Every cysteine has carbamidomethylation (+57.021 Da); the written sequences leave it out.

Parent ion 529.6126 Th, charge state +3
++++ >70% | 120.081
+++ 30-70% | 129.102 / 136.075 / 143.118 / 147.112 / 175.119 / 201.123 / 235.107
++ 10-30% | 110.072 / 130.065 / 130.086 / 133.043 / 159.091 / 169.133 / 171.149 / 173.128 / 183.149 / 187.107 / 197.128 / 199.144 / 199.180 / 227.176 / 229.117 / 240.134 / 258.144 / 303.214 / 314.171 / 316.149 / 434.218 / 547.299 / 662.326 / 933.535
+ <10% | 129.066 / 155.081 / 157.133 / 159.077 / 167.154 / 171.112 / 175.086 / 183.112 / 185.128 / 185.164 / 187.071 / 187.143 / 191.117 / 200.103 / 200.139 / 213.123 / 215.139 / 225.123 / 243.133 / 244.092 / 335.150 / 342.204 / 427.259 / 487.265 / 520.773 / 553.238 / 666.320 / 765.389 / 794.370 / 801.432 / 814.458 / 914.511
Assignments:
- y1 +R, 175.119
- y2 +C, 335.150
- y3 +V, 434.218
- y4 +I, 547.299
- y5 +D, 662.326
- b2 +VV, 199.144
- b3 +D, 314.171
- b4 +L, 427.259
- a2, 171.149
- imm. C(cam), 133.043
Candidate: VVDLLAQDADIVCR [99%]
Modified residues: only the fixed ones
Chemical formula: C67H115N19O23S
Precursor mass error: +1.6 ppm
Cleavages seen: 8 of 13
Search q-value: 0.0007
Protein match: Adenylosuccinate synthetase isozyme 2 (ADSS2, P30520)
Organism: Homo sapiens
Neutral mass: 1585.816 Da
Order not shown by the fragments: L5-A9

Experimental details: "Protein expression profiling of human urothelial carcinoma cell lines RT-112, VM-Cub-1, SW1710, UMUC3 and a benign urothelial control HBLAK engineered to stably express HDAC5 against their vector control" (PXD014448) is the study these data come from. Origin (species): Homo sapiens. The sample: strain: UM-UC-3; material: cultured cells; genotype: empty vector control; health: urothelial carcinoma; medium: DMEM GlutaMAX with 10% fetal calf serum. Protease used: trypsin. Fragment spectra were generated by HCD and measured on Q Exactive.